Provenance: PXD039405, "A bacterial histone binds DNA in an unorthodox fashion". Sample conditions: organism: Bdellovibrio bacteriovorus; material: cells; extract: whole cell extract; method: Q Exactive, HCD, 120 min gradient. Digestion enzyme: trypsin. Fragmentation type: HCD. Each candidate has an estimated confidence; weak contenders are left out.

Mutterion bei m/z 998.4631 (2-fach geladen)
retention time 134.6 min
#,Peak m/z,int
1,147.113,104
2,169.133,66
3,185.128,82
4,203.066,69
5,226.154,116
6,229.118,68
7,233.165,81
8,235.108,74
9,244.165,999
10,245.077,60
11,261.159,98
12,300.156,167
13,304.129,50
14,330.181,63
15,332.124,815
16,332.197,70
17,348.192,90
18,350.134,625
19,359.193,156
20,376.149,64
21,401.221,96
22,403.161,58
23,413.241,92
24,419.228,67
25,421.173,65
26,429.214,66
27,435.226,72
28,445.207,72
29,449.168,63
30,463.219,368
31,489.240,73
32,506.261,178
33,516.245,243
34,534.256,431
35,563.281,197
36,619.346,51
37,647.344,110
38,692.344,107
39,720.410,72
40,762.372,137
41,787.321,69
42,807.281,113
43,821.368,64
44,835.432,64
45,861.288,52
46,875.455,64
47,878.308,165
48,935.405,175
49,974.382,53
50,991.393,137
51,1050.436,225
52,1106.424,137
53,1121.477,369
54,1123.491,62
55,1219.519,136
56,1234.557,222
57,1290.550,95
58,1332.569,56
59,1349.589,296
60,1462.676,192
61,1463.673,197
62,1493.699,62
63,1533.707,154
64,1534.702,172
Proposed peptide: DSFLALDLADNEEGFDPK, 95%
Modifications: none
Elemental formula: C88H130N20O33
Share of listed intensity explained: 81%
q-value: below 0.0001
Peaks accounted for:
- 147.113: y1
- 185.128: internal LA
- 203.066: b2
- 226.154: y2-H2O
- 229.118: internal LD
- 233.165: internal FL-CO
- 235.108: internal SF
- 244.165: y2
- 261.159: internal FL
- 300.156: internal ALD
- 330.181: internal SFL-H2O
- 332.124: b3-H2O
- 332.197: internal FLA
- 348.192: internal SFL
- 350.134: b3
- 359.193: y3
- 413.241: internal LALD
- 419.228: internal SFLA
- 435.226: a4
- 445.207: b4-H2O
- 449.168: internal EGFD
- 463.219: b4
- 506.261: y4
- 516.245: b5-H2O
- 534.256: b5
- 563.281: y5
- 619.346: a6
- 647.344: b6
- 762.372: b7
- 821.368: y7
- 875.455: b8
- 935.405: y8
- 1050.436: y9
- 1121.477: y10
- 1234.557: y11
- 1332.569: y12-NH3
- 1349.589: y12
- 1462.676: y13
- 1463.673: y13 iso1
- 1533.707: y14
- 1534.702: y14 iso1